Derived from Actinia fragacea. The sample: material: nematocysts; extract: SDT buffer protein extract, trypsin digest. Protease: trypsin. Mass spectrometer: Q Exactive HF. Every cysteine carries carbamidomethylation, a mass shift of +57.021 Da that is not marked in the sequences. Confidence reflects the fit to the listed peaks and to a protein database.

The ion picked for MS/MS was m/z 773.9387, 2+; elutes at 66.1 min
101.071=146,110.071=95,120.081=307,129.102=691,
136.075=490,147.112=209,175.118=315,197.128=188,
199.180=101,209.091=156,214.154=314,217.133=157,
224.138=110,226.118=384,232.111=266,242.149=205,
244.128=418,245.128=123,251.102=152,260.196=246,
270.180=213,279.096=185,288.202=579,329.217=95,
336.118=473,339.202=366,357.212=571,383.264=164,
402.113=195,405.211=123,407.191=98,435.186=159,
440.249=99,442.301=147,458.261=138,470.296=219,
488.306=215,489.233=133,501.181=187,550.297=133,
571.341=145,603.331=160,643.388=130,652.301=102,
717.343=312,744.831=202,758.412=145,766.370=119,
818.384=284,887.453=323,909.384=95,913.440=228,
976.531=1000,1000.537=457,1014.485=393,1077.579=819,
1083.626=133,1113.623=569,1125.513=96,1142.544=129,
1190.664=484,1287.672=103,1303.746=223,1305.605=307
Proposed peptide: DKLITPYLDLDIK (confident)
Precursor mass error: -1.7 ppm; Backbone bonds with an ion: 8 of 12; Source protein: Isocitrate dehydrogenase [NADP] (LOC116303639, A0A6P8IQ88); Residues: 66-78; Neutral mass: 1545.863 Da; Order not shown by the fragments: D1-K2, P6-L8, L10-D11
Peak assignments: y1-H2O 129.10, imm Y 136.08, y1 147.11, b2-H2O 226.12, b2 244.13, y2 260.20, a3 329.22, b3-H2O 339.20, b3 357.21, a4 442.30, b4 470.30, y4 488.31, int PYLD 489.23, b5 571.34, y5 603.33, int PYLDLD 717.34, y8 976.53, y9 1077.58, y10 1190.66, b11 1287.67, y11 1303.75